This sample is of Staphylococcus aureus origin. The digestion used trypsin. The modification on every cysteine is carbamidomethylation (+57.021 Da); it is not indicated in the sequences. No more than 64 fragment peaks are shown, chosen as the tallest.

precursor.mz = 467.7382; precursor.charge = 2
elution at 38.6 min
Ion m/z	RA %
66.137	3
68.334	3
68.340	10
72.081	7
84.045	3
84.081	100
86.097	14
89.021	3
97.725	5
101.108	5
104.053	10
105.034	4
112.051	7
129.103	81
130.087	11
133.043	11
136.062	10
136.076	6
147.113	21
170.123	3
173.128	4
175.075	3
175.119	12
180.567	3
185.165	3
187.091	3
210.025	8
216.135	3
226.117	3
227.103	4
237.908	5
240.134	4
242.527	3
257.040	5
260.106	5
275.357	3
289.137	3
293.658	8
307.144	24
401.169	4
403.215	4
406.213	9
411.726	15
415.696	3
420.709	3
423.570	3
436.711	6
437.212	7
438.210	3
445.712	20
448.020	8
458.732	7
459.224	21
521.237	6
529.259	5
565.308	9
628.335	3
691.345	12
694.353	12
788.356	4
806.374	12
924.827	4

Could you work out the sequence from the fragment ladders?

For precursor m/z 467.7382 and charge 2+: neutral mass 933.462 Da.

In the y series, reading runs from the C-terminus and begins at water plus a proton (19.018):
y1 147.113: +128.095 = K
y2 307.144: +160.031 = C(+57.02)
y3 406.213: +99.069 = V
y4 521.237: +115.024 = D
y6 691.345: +170.108 = a gap consistent with A + V, or G + L/I
y7 806.374: +115.029 = D
MH+ - last y ion: 128.10 = K

b ladder, starting at 1.007 for a proton, read from the N-terminus:
b 529.259: +528.252 = an unassigned stretch
b 628.335: +99.076 = V
b 788.356: +160.021 = C(+57.02)
Delta (MH+ - H2O - last b): 128.10 = K

That gives KD[gap 170.108]DVCK; these steps do not settle the rest.

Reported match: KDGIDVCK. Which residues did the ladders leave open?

The gap of 170.108 is GI, calculated 170.106.
Whole peptide: calculated 933.459 Da, measured 933.462.

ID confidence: firm
Peaks accounted for: 84.081 [imm K-17], 129.103 [y1-18], 307.144 [y2], 147.113 [y1], 459.224 [precursor-17^2+], 86.097 [imm L/I], 691.345 [y6], 806.374 [y7], 130.087 [y1-17], 133.043 [imm C(cam)], 406.213 [y3], 72.081 [imm V], 458.732 [precursor-18^2+], 521.237 [y4], 101.108 [a1], 529.259 [b5], 401.169 [internal DGID], 788.356 [b7], 227.103 [b2-17], 628.335 [b6], 216.135 [a2], 226.117 [b2-18]